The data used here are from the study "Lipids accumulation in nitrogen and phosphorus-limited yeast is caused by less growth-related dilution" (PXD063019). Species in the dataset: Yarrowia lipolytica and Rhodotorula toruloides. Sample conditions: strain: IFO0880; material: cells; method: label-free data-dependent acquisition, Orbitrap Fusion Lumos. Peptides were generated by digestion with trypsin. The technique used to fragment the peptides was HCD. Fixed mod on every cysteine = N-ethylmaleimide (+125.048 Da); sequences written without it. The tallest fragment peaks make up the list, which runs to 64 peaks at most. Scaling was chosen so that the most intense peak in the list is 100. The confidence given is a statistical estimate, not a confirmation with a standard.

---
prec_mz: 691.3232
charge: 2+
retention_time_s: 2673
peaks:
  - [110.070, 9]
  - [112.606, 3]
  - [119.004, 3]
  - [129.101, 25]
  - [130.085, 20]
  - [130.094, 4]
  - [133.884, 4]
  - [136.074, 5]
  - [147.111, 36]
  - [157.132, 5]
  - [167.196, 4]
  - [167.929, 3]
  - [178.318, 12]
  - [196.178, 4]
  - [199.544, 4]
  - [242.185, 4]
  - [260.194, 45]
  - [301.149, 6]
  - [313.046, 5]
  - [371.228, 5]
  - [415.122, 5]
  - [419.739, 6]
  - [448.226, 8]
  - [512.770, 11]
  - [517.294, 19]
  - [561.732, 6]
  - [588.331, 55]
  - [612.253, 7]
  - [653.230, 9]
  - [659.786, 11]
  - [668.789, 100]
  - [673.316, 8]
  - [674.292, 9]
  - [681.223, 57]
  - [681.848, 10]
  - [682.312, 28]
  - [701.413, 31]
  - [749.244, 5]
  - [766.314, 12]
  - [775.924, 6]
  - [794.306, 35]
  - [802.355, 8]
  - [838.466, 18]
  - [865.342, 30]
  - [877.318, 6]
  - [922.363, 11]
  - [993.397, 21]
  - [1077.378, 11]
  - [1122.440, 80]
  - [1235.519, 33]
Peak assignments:
147.111	y1
260.194	y2
517.294	y5
588.331	y6
701.413	y7
838.466	y8
419.739	y8^2
512.770	y10^2
415.122	b3
681.223	b5
794.306	b6
865.342	b7
922.363	b8
993.397	b9
1122.440	b10
1235.519	b11
129.101	y1-H2O
130.085	y1-NH3
242.185	y2-H2O
371.228	y3-H2O
653.230	a5
766.314	a6
682.312	p-H2O^2
110.070	H immonium
Best hit: CEGEHIAGAELK [0.99]
PTMs: only the fixed ones
Calculated mass: 1380.6344 Da
Precursor mass error: -1.8 ppm
Matched intensity: 70%
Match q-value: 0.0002
Observed mass: 1380.632 Da
Residues the ladder does not order: C1-E2